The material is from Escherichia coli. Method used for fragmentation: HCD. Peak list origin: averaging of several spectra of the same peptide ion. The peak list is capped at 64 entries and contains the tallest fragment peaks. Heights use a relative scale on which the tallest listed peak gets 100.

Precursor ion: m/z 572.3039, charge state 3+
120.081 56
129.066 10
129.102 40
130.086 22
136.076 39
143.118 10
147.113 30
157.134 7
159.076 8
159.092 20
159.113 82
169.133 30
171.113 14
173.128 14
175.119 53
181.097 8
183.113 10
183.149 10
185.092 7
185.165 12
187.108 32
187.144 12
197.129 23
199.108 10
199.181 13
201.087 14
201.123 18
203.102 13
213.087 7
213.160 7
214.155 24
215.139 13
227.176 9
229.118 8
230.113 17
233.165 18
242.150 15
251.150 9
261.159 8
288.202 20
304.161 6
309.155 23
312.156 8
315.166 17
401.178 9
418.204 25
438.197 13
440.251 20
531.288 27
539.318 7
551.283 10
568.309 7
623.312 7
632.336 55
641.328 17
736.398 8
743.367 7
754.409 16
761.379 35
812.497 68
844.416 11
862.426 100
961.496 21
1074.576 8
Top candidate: SVQPTQLVTETLNER
Conf.: 0.99
Molecular formula: C72H123N21O27 | Matched intensity: 59% | From protein: Chromosome partition protein MukB (mukB, P22523) | Position in protein: 129-143 | Order taken from the database: S1-V2, P4-Q6
Annotated peaks:
mz,ion
175.119,y1 +R
304.161,y2 +E
418.204,y3 +N
531.288,y4 +L
632.336,y5 +T
761.379,y6 +E
862.426,y7 +T
961.496,y8 +V
1074.576,y9 +L
187.108,b2 +SV
315.166,b3 +Q
641.328,b6 +PTQ
754.409,b7 +L
401.178,y3-NH3
743.367,y6-H2O
844.416,y7-H2O
623.312,b6-H2O
736.398,b7-H2O
159.113,a2
171.113,internal-PT-CO
173.128,internal-VT-CO
181.097,internal-PT-H2O
183.113,internal-VT-H2O
185.165,internal-LV-CO
187.144,internal-TL-CO
197.129,internal-TL-H2O
199.108,internal-PT
201.123,internal-VT
213.160,internal-LV
214.155,internal-QL-CO
215.139,internal-TL
230.113,internal-TQ
242.150,internal-QL
440.251,internal-PTQL
539.318,internal-PTQLV